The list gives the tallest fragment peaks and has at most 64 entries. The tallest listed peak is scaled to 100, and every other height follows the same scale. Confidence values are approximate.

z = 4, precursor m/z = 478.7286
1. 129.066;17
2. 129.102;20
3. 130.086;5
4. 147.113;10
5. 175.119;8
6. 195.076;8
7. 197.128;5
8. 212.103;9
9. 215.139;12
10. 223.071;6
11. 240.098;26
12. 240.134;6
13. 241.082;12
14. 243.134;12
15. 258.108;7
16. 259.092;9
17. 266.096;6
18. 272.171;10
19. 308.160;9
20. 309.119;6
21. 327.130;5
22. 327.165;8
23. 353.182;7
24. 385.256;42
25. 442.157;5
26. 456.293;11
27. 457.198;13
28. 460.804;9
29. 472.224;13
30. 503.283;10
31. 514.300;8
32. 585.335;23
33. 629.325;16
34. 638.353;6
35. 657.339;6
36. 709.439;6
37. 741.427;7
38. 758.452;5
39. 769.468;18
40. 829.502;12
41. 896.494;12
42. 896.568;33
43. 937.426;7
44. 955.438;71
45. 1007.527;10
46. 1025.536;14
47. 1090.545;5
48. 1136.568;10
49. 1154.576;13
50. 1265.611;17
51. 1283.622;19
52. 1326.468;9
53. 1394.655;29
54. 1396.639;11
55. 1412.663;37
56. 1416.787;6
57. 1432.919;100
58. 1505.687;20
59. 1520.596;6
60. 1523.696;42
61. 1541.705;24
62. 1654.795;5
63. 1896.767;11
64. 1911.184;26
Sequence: EQLEEEEEAKH[Carbamidomethyl]NLEK
Confidence: about even, 55%
Runners-up: EQLEEEEEAK[Carbamidomethyl]HNLEK (less likely, 15%); something unlisted (less likely, 30%)
Assignments for the leading candidate:
  129.102 y1-H2O
  130.086 y1-NH3
  147.113 y1
  240.098 b2-H2O
  241.082 b2-NH3
  258.108 b2
  353.182 b3-H2O
  503.283 y4
  896.494 y7
  1007.527 y8-H2O
  1025.536 y8
  1136.568 y9-H2O
  1154.576 y9
  1265.611 y10-H2O
  1283.622 y10
  1394.655 y11-H2O
  1412.663 y11
  1523.696 y12-H2O
  1541.705 y12
  1654.795 y13

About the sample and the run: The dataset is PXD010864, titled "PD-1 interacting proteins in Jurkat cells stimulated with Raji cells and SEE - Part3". Species of origin: Homo sapiens. Protease used: trypsin. Acquired on Orbitrap Fusion Lumos. Fragment peaks have been charge-reduced to 1+ wherever their charge could be determined.